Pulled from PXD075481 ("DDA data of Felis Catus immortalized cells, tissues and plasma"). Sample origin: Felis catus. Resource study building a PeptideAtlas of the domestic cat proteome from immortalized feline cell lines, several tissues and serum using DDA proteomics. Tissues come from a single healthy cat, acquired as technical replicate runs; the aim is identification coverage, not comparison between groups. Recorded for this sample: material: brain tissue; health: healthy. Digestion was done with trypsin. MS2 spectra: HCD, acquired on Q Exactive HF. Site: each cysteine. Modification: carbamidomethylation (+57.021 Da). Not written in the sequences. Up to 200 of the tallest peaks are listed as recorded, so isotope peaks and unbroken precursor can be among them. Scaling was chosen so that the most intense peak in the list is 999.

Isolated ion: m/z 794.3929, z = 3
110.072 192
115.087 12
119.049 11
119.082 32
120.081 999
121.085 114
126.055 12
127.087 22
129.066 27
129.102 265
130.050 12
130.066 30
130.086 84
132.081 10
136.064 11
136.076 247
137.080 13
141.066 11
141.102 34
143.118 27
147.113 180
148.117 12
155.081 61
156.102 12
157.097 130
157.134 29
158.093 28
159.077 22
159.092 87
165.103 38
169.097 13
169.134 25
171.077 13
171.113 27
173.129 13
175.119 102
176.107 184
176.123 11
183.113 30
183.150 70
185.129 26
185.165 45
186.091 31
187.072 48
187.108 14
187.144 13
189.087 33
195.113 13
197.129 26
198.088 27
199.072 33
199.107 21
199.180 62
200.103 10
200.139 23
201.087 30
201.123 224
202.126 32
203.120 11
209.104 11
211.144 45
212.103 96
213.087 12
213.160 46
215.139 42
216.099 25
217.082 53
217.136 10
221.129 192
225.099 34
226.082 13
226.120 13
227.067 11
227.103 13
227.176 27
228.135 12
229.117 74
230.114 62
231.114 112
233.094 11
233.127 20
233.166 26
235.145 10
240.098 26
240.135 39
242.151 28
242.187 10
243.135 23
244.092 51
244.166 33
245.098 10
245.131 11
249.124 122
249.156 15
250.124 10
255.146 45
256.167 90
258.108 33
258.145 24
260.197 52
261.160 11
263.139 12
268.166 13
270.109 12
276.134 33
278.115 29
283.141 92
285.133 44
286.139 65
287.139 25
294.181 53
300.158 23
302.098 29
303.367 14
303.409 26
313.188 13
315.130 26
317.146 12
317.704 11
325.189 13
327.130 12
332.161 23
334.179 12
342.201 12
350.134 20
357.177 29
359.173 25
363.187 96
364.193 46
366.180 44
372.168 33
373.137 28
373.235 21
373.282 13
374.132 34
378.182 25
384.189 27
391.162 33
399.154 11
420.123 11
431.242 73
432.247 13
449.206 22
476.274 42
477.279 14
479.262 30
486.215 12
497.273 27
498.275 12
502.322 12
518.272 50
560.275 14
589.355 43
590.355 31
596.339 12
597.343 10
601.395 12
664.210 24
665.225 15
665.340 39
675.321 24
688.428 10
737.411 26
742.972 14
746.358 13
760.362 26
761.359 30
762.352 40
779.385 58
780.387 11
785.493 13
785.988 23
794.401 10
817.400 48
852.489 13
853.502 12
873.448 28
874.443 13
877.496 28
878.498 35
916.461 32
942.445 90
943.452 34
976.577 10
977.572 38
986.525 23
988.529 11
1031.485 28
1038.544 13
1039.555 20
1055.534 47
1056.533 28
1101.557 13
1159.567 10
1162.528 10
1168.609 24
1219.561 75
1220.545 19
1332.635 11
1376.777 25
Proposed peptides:
1. FTFTQSEADADILYNFSHFK [90%]
Modifications: none; Chemical formula: C111H153N25O34; Calculated mass: 2380.1012 Da; Explained intensity: 40%; From protein: Tubulin--tyrosine ligase-like protein 12 SET-like domain-containing protein (TTLL12, A0ABI7ZRJ5); Residues the ladder does not order: F1-T2, F3-D11
Ions assigned: [(120.08, "immonium F"), (129.10, "y(1)-H2O"), (136.08, "immonium Y"), (110.07, "immonium H"), (221.13, "a(2)"), (147.11, "y(1)"), (249.12, "b(2)"), (121.09, "immonium F 13C"), (231.11, "b(2)-H2O"), (942.45, "y(7)"), (130.09, "y(1)-NH3"), (431.24, "y(3)"), (779.39, "y(6)"), (294.18, "y(2)"), (518.27, "y(4)"), (1055.53, "y(8)"), (762.35, "y(6)-NH3"), (665.34, "y(5)"), (943.45, "y(7) 13C"), (372.17, "internal-FSH"), (258.11, "internal-ADA"), (302.10, "internal-DAD"), (373.14, "internal-ADAD"), (1056.53, "y(8) 13C"), (378.18, "b(3)-H2O"), (1168.61, "y(9)"), (300.16, "internal-ADI"), (137.08, "immonium Y 13C"), (432.25, "y(3) 13C"), (342.20, "internal-DIL"), (317.15, "internal-TQS"), (148.12, "y(1) 13C"), (780.39, "y(6) 13C")]